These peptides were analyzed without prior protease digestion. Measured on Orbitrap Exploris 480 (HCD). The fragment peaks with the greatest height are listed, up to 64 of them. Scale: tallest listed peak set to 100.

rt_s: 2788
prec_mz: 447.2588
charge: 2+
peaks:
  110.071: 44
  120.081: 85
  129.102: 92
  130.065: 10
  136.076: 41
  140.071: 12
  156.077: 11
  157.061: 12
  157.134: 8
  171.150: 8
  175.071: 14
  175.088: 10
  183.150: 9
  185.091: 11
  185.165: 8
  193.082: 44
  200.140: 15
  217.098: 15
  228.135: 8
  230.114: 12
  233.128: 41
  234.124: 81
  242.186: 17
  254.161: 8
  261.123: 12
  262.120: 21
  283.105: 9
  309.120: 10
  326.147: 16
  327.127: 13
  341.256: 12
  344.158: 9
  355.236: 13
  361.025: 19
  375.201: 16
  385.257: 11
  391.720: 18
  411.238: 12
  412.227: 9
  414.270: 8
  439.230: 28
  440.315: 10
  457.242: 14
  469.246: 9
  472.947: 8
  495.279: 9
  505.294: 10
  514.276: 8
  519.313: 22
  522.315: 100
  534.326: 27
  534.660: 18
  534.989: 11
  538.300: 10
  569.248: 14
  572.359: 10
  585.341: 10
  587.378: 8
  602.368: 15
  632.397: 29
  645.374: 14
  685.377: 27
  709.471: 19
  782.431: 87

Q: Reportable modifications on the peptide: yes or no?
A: No, there is none to report.

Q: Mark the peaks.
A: imm. F = 120.081, y2-18 = 175.071, y2 = 193.082, a2 = 234.124, b2 = 262.120, internal LKV = 341.256, b3 = 375.201, internal KVVS = 414.270, y5 = 519.313, b5-17 = 585.341, b5 = 602.368, y6 = 632.397

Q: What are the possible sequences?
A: {"NFLKVVSS": "95%"}
Apparently also in the isolation window: QTNLVPYPRIH (3+, m/z 446.58): y1 = 156.077, b2 = 230.114, b3 = 344.158, b4 = 457.242, y4 = 522.315, y5 = 685.377, y6 = 782.431